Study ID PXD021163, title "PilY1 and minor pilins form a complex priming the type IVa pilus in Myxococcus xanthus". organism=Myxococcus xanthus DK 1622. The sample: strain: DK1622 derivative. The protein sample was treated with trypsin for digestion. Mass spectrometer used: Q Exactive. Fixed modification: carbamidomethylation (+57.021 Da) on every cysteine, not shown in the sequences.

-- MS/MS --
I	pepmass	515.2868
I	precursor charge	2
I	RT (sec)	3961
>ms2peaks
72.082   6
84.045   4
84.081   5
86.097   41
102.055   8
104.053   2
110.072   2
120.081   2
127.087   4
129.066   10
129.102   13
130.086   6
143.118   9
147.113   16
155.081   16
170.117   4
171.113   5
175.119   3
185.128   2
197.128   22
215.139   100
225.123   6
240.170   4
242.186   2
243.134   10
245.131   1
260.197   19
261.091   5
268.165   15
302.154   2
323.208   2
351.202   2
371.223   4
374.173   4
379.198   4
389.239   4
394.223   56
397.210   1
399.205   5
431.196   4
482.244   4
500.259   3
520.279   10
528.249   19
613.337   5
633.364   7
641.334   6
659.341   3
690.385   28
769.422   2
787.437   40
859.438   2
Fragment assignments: {"147.113": "y1 +K", "260.197": "y2 +L", "389.239": "y3 +E", "520.279": "y4 +M", "633.364": "y5 +L", "690.385": "y6 +G", "787.437": "y7 +P", "394.223": "y7²⁺", "243.134": "b2 +EI", "397.210": "b4 +PG", "641.334": "b6 +LM", "129.102": "y1-H2O", "130.086": "y1-NH3", "242.186": "y2-H2O", "769.422": "y7-H2O", "225.123": "b2-H2O", "379.198": "b4-H2O", "102.055": "a1", "215.139": "a2", "613.337": "a6", "127.087": "int PG-CO", "143.118": "int GL-CO", "155.081": "int PG", "171.113": "int GL", "245.131": "int LM", "261.091": "int ME", "268.165": "int IPG", "302.154": "int GLM", "374.173": "int LME", "399.205": "int PGLM", "431.196": "int GLME", "528.249": "int PGLME", "84.045": "imm E-H2O", "84.081": "imm K-NH3", "86.097": "imm L/I", "104.053": "imm M"}
Sequences that fit:
1) EIPGLMELK: secure, 99%
Modified residues: none | Error: +1.4 ppm | Matched intensity: 87% | Bond coverage: 7 of 8 | Protein: Putative K(+)-stimulated pyrophosphate-energized sodium pump (hppA, Q93NB7) | Location: 135-143 | Taxon: Myxococcus xanthus